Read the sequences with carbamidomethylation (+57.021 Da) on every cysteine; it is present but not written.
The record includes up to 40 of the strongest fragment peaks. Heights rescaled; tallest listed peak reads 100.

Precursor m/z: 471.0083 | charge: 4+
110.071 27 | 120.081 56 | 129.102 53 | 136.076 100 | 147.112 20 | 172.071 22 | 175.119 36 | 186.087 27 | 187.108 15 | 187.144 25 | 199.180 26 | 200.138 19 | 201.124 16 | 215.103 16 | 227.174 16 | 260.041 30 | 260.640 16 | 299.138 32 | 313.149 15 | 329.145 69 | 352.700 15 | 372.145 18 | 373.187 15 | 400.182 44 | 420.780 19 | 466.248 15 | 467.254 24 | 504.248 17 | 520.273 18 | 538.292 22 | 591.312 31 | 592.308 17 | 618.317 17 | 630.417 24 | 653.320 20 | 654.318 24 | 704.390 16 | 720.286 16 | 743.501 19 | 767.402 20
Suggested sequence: GNFVGPTILHNVKPEMK - low
Explained peaks: 110.071 = H immonium | 120.081 = F immonium | 129.102 = y1-H2O | 147.112 = y1 | 172.071 = b2 | 504.248 = y4

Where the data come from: The specimen is from Dreissena rostriformis bugensis. Sample conditions: material: digestive gland. The enzyme used for digestion was trypsin. Instrument of acquisition: Q Exactive HF-X.